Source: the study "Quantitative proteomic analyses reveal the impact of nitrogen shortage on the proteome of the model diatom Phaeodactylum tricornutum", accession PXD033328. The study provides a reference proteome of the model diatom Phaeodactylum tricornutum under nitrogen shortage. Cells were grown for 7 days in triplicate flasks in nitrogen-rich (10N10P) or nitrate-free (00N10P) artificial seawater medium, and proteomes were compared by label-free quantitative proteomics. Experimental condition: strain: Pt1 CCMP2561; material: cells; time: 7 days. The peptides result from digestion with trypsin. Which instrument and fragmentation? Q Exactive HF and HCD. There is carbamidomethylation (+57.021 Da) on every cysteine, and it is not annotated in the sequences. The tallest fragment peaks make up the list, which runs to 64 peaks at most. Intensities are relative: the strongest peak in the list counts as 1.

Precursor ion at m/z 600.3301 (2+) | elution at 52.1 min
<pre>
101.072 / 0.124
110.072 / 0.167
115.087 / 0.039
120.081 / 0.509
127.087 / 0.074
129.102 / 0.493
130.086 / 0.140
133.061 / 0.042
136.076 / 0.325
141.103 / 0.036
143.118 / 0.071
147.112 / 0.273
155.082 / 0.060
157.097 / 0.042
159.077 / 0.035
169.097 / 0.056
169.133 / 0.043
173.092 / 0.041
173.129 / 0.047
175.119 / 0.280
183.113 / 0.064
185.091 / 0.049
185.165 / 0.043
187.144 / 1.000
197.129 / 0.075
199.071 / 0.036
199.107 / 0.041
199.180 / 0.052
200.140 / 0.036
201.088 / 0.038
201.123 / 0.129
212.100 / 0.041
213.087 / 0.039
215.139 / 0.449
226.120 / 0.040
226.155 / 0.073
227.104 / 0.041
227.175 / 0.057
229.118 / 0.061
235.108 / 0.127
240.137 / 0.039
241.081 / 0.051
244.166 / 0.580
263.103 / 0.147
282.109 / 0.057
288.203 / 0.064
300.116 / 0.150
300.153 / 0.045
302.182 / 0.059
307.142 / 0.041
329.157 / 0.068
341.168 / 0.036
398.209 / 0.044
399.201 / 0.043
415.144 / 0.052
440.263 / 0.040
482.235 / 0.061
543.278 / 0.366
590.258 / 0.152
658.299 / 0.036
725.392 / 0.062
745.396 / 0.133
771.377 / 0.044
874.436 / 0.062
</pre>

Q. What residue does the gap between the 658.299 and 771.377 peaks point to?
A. Gap: 113.078 | Match: leucine or isoleucine (L/I) | Residue mass: 113.084

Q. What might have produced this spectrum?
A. TLLTLDPSDPK
Reliability: high
Lower-ranked matches: n/a

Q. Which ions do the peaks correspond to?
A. 147.112 = y1 +K, 244.166 = y2 +P, 543.278 = y5 +PSD, 658.299 = y6 +D, 771.377 = y7 +L, 215.139 = b2 +TL, 129.102 = y1-H2O, 130.086 = y1-NH3, 226.155 = y2-H2O, 197.129 = b2-H2O, 187.144 = a2, 282.109 = internal-DPS-H2O, 300.116 = internal-DPS, 415.144 = internal-DPSD